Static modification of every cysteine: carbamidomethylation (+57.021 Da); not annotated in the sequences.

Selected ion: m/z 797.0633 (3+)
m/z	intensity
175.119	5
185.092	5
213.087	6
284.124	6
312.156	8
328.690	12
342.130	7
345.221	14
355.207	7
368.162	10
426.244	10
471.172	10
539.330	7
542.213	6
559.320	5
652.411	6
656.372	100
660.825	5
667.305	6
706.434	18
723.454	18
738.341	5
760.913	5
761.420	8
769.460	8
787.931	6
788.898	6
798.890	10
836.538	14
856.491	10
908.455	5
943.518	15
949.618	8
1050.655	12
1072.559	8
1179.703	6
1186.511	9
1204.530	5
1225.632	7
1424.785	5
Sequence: YGFLGGSQYSGSLESSIPVDVAR (confidence 90%)
Mods: none; Chemical formula: C106H161N27O36; Calculated monoisotopic mass: 2388.1598 Da; Precursor error: +3.5 ppm; Cleavages seen: 10 of 22; Precursor neutral mass: 2388.168 Da
Identified fragments: 175.119 -> y1, 345.221 -> y3, 559.320 -> y5, 656.372 -> y6, 328.690 -> y6 2+, 769.460 -> y7, 856.491 -> y8, 943.518 -> y9, 1072.559 -> y10, 368.162 -> b3, 1204.530 -> b12, 1186.511 -> b12-H2O, 312.156 -> int. PVD

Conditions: Sample organism: Homo sapiens. Conditions of this sample: material: peripheral blood mononuclear cell nuclear extract; treatment: none (nuclear proteome); extract: nuclear extract, FASP digest; method: label-free, SAX fractionation; fraction: SAX pH 4. Digested with trypsin. The spectra were recorded with HCD fragmentation.